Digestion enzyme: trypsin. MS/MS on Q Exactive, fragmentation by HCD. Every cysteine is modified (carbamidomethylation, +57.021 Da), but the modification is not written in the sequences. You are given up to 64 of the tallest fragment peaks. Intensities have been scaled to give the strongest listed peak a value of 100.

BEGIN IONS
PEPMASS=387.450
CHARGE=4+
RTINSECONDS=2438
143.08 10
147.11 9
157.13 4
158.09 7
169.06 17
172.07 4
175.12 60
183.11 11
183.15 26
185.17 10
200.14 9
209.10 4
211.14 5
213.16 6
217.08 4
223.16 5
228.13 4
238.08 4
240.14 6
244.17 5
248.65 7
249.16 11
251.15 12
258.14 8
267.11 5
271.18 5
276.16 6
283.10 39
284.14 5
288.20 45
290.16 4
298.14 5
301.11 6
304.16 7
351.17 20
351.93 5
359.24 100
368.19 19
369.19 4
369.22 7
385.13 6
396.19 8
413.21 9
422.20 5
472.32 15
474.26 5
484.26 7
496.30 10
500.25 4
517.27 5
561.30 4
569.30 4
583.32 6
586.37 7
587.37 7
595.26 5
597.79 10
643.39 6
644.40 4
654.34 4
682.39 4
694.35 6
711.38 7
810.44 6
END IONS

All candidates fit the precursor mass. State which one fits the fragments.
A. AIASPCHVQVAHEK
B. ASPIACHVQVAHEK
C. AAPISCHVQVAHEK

Candidate C. Ion matches (b and y): 8 for A, 8 for B and 12 for C.

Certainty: almost certain
Ions assigned: b2 at 143.08 | y1 at 147.11 | b3 at 240.14 | y2-H2O at 258.14 | y2 at 276.16 | y12 4+ at 351.93 | y3-NH3 at 396.19 | y3 at 413.21 | y8 2+ at 474.26 | y4 at 484.26 | y5 at 583.32 | y10 2+ at 597.79 | y11 2+ at 654.34 | y6-NH3 at 694.35 | y6 at 711.38 | y7 at 810.44